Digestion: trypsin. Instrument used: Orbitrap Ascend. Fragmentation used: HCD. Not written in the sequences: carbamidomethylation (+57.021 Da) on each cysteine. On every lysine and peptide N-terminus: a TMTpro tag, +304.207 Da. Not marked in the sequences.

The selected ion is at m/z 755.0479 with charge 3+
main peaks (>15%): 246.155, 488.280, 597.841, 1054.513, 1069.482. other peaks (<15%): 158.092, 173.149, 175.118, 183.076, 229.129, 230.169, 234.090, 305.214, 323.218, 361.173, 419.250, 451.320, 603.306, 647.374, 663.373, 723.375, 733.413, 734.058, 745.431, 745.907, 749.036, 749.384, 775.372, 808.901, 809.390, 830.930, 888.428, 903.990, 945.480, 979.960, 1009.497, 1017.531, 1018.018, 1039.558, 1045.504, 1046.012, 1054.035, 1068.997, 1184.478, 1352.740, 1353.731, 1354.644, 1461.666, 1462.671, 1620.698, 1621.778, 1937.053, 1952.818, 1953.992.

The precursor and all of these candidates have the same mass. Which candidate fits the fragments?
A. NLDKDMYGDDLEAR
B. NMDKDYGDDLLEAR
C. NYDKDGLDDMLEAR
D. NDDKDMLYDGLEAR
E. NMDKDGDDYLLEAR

Chosen: A (NLDKDMYGDDLEAR).

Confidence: 0.99
Peak assignments:
ion	m/z
y1 +R	175.12
y2 +A	246.16
y4 +LE	488.28
y5 +D	603.31
y7 +GD	775.37
y9 +MY	1069.48
y10 +D	1184.48
y11++ +K	808.90
b1 +N	419.25
b3 +LD	647.37
b5++ +KD	597.84
b6++ +M	663.37
b9++ +YGD	830.93
b10++ +D	888.43
b12++ +LE	1009.50
y1-NH3	158.09
y2-NH3	229.13
precursor-NH3+++	749.38
tag ion	305.21